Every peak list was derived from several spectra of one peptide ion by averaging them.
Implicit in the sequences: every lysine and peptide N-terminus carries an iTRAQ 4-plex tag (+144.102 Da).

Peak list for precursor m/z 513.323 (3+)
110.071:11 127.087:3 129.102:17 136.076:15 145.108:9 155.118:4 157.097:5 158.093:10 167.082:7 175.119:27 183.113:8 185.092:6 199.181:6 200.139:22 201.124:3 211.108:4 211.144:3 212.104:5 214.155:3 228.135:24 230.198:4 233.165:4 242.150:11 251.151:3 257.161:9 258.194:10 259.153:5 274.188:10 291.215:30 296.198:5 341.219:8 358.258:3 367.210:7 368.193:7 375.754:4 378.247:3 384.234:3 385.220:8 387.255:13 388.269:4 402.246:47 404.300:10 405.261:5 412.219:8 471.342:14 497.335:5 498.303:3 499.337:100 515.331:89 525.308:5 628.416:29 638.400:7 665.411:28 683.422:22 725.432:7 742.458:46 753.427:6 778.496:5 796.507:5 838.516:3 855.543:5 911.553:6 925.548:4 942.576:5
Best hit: LQIPSLNIIQVR
Confidence in the match: secure
Modified residues: only the fixed ones | Chemical formula: C67[13C]3H124N19[15N]O18 | Calculated monoisotopic mass: 1536.9473 Da | Share of listed intensity explained: 77% | Bonds covered: 10 of 11 | Protein match: Pyridoxal 5'-phosphate synthase subunit PDX2 (PDX2, Q8IIK4) | Residues whose order the peaks leave open: Q2-I3
Peaks accounted for: 175.119 y1 | 274.188 y2 | 402.246 y3 | 515.331 y4 | 628.416 y5 | 742.458 y6 | 855.543 y7 | 942.576 y8 | 258.194 b1 | 499.337 b3 | 683.422 b5 | 796.507 b6 | 158.093 y1-NH3 | 257.161 y2-NH3 | 384.234 y3-H2O | 385.220 y3-NH3 | 498.303 y4-NH3 | 725.432 y6-NH3 | 838.516 y7-NH3 | 925.548 y8-NH3 | 665.411 b5-H2O | 778.496 b6-H2O | 230.198 a1 | 358.258 a2 | 471.342 a3 | 157.097 internal PS-CO | 167.082 internal PS-H2O | 183.113 internal SL-H2O | 185.092 internal PS | 200.139 internal LN-CO | 201.124 internal SL | 211.144 internal IP | 214.155 internal QI-CO | 228.135 internal LN | 242.150 internal QI | 341.219 internal LNI | 412.219 internal PSLN | 525.308 internal PSLNI | 145.108 whole tag

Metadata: Sample: Plasmodium falciparum. The peptide ions were fragmented by HCD.